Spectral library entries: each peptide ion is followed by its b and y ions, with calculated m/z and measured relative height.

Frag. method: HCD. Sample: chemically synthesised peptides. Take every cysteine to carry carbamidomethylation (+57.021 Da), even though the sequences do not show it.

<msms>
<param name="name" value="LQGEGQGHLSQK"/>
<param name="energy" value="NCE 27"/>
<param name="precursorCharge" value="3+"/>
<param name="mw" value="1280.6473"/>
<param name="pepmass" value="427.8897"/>
<mz>147.113 242.150 275.171 362.203 427.728 428.214 475.287 492.249 520.760 584.789 669.368 854.448</mz>
<I>13.8 24.6 5.3 12.4 76.0 37.6 6.7 6.5 100.0 12.3 18.4 12.5</I>
<ion>"y1" "b2" "y2" "y3" "y8(2+)" "b4" "y4" "y9(2+)" "y10(2+)" "y11(2+)" "y6" "y8"</ion>
</msms>

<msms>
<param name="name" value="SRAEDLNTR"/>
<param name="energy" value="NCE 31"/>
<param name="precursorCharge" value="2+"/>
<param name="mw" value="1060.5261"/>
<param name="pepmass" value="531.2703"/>
<mz>175.119 244.140 276.167 390.210 444.215 444.220 503.294 559.247 618.321 672.331 747.363 786.374 818.400 887.422</mz>
<I>36.0 12.8 6.4 4.2 13.5 13.5 99.0 100.0 22.7 15.0 12.0 25.4 62.9 13.3</I>
<ion>"y1" "b2" "y2" "y3" "b8(2+)" "b4" "y4" "b5" "y5" "b6" "y6" "b7" "y7" "b8"</ion>
</msms>

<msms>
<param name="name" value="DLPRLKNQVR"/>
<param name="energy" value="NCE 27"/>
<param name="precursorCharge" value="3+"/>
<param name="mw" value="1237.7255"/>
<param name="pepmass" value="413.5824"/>
<mz>175.119 229.118 258.648 274.187 322.696 379.238 402.246 419.251 457.288 483.280 505.815 516.289 532.814 562.357 595.356 644.384 723.451 757.468 837.494</mz>
<I>1.7 3.4 0.5 0.9 0.3 0.2 2.2 0.6 1.4 0.2 100.0 3.9 0.1 0.7 0.1 0.3 0.6 0.5 0.1</I>
<ion>"y1" "b2" "y4(2+)" "y2" "y5(2+)" "y6(2+)" "y3" "b7(2+)" "y7(2+)" "b8(2+)" "y8(2+)" "y4" "b9(2+)" "y9(2+)" "b5" "y5" "b6" "y6" "b7"</ion>
</msms>

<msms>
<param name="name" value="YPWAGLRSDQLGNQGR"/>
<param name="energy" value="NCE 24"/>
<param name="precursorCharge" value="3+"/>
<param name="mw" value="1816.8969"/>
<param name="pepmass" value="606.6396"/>
<mz>175.119 261.123 447.203 518.240 523.756 531.263 587.786 622.329 644.328 650.839 686.358 772.406 779.398 827.924</mz>
<I>1.4 16.3 8.1 5.4 8.7 9.3 2.4 5.2 3.0 36.2 49.0 20.3 100.0 21.0</I>
<ion>"y1" "b2" "b3" "b4" "b9(2+)" "y5" "b10(2+)" "y11(2+)" "b11(2+)" "y12(2+)" "y13(2+)" "y7" "y14(2+)" "y15(2+)"</ion>
</msms>